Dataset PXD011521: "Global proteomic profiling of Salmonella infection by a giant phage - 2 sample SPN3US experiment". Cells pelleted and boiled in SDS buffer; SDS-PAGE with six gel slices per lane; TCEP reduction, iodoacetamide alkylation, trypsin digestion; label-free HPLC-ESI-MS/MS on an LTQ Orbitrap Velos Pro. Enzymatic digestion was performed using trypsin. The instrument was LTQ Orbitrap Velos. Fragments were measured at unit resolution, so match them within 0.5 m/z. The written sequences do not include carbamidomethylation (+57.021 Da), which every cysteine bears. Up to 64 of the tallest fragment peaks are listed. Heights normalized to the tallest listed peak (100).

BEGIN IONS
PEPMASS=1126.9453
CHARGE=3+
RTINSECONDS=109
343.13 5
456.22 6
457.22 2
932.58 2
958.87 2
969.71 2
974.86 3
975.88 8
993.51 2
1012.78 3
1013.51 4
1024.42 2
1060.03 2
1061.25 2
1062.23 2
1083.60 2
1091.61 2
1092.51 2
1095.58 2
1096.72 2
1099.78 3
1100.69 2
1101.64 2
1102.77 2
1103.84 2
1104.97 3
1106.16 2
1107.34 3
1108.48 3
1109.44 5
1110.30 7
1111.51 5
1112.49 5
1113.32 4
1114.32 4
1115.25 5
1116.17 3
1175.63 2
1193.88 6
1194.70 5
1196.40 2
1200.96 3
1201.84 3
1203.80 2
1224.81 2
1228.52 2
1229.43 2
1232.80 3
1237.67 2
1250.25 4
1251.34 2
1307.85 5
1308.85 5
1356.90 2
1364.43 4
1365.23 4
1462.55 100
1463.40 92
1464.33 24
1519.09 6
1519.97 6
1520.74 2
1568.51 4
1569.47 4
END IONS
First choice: DQVIPVIDLPAVAGCKPETGLNILLITEYAR
Estimated confidence: probable
Other candidates: none
Mods: only the fixed ones; Intensity explained: 35%; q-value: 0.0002; Observed mass: 3377.814 Da
Peak identities:
343.13 → b3
456.22 → b4
457.22 → b4 M+1
1091.61 → y9
1193.88 → y22 2+
1250.25 → y23 2+
1307.85 → y24 2+
1364.43 → y25 2+
1462.55 → y27 2+
1519.09 → y28 2+
1568.51 → y29 2+